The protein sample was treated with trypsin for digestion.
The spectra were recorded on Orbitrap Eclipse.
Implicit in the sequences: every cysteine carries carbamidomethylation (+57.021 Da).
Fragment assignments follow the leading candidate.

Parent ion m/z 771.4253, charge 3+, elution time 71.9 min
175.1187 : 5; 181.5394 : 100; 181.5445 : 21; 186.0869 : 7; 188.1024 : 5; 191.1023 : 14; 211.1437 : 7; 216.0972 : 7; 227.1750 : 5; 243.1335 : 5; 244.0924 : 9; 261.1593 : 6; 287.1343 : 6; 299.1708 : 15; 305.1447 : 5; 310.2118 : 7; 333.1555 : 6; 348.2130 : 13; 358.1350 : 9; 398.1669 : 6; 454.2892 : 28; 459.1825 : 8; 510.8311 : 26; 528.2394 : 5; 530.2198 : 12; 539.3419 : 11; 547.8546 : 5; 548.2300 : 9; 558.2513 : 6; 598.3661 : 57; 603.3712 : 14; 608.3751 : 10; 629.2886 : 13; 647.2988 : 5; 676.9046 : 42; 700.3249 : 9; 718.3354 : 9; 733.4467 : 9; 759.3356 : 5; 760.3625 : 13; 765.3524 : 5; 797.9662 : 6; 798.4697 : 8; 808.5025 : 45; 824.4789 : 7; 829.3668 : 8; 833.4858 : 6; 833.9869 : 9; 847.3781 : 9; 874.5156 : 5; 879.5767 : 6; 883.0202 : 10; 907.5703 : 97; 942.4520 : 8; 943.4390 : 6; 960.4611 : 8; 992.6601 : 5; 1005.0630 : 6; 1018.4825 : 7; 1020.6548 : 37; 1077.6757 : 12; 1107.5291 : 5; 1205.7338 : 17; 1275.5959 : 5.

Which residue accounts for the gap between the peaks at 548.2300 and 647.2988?
The match is valine (V): gap 99.0688, residue mass 99.0684.

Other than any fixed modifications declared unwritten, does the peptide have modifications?
No, none to report.

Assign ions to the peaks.
186.0869: int. GQ
188.1024: int. QS-CO
191.1023: y_2
211.1437: int. IP
216.0972: int. QS
243.1335: int. LE
244.0924: int. DQ
261.1593: int. FL
287.1343: y_3-H2O
299.1708: int. IGQ
305.1447: y_3
310.2118: int. PLV
333.1555: int. GQF
348.2130: b_6^2
358.1350: int. DQN
454.2892: b_8^2
459.1825: int. DQNT
510.8311: b_9^2
530.2198: y_5-H2O
539.3419: b_10^2
548.2300: y_5
598.3661: b_5
603.3712: b_11^2
608.3751: int. PLVIGQ
629.2886: y_6-H2O
647.2988: y_6
676.9046: b_12^2
700.3249: y_7-H2O
718.3354: y_7
733.4467: b_13^2
797.9662: b_14^2
798.4697: b_14^2 iso1
808.5025: b_7
824.4789: b_15-H2O^2
829.3668: y_8-H2O
833.4858: b_15^2
833.9869: b_15^2 iso1
847.3781: y_8
874.5156: b_16-NH3^2
879.5767: a_8
883.0202: b_16^2
907.5703: b_8
942.4520: y_9-H2O
943.4390: y_9-NH3
960.4611: y_9
992.6601: a_9
1020.6548: b_9
1077.6757: b_10
1107.5291: y_10
1205.7338: b_11

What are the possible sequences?
RIQSIPLVIGQFLEAVDQNTA (very strong)

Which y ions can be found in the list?
y2, y3, y5, y6, y7, y8, y9 and y10.